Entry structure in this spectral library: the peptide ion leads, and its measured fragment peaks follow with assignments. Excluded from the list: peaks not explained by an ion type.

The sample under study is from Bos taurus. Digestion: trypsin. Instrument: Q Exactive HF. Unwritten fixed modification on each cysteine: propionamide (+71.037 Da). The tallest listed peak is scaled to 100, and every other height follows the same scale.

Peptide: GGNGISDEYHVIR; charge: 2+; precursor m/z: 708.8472
102.055 12 imm. E
115.050 5 b(2)
136.076 13 imm. Y
172.072 9 internal-GN
175.119 20 y(1)
229.092 5 b(3)
258.119 5 a(4)
269.088 8 b(4)-NH3
286.115 39 b(4)
288.202 14 y(2)
382.172 15 b(5)-NH3
387.273 15 y(3)
466.237 4 y(7) 2+
509.748 8 y(8) 2+
524.332 17 y(4)
566.296 5 y(9) 2+
594.801 7 y(10) 2+
687.394 16 y(5)
700.339 10 parent-NH3 2+
816.432 21 y(6)
931.458 18 y(7)
1000.487 4 y(8)-H2O
1018.494 100 y(8)
1131.577 10 y(9)
1188.599 7 y(10)
Confidence: 99%

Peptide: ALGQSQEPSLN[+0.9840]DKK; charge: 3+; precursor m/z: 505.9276
129.103 40 y(1)-H2O
130.086 21 y(1)-NH3
147.113 28 y(1)
157.133 100 a(2)
185.129 42 b(2)
273.120 9 internal-GQS
275.208 30 y(2)
390.233 9 y(3)
401.718 19 y(7) 2+
457.236 13 b(5)
573.781 11 y(10) 2+
618.351 13 y(5)
666.329 35 y(12) 2+
705.373 9 y(6)
784.417 10 y(7)-H2O
802.431 71 y(7)
1146.559 21 y(10)
Confidence: 95%

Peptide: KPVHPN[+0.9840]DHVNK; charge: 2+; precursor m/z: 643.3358
110.072 36 imm. H
129.102 56 y(1)-H2O
147.114 23 y(1)
226.154 26 b(2)
261.156 100 y(2)
307.213 62 b(3)-H2O
325.224 32 b(3)
444.276 34 b(4)-H2O
462.282 75 b(4)
497.281 49 y(4)
570.287 47 b(10) 2+
579.290 59 y(10) 2+
634.326 37 parent-H2O 2+
634.824 68 parent-NH3 2+
824.389 72 y(7)
961.450 23 y(8)
1025.523 43 b(9)
Confidence: 95%

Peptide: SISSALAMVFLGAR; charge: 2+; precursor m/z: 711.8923
101.071 7 internal-GA-CO
120.081 87 imm. F
129.065 8 internal-GA
143.117 10 internal-LG-CO
171.112 8 internal-LG
173.128 100 a(2)
175.119 18 y(1)
201.123 47 b(2)
228.097 15 internal-SSA-H2O
246.109 11 internal-SSA
246.158 8 y(2)
270.145 5 b(3)-H2O
288.154 9 b(3)
303.177 22 y(3)
357.178 11 b(4)-H2O
416.260 13 y(4)
428.213 24 b(5)-H2O
541.299 9 b(6)-H2O
563.328 25 y(5)
662.394 27 y(6)
793.435 61 y(7)
864.473 87 y(8)
977.563 55 y(9)
1048.595 15 y(10)
1135.628 16 y(11)
1222.658 42 y(12)
Confidence: 99%

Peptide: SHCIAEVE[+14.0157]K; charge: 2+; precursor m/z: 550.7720
84.045 18 imm. E-H2O
84.081 21 imm. K-NH3
86.097 18 imm. L/I
110.071 22 imm. H
129.102 33 y(1)-H2O
130.086 16 y(1)-NH3
147.113 36 y(1)
197.103 9 a(2)
225.098 100 b(2)
272.160 19 y(2)-H2O
290.172 12 y(2)
389.239 12 y(3)
399.143 21 b(3)
488.217 11 internal-CIAE
498.747 9 y(8)-NH3 2+
507.258 19 y(8) 2+
583.273 8 b(5)
589.314 10 y(5)
702.400 14 y(6)
712.299 12 b(6)
811.379 12 b(7)
876.445 46 y(7)
Confidence: 90%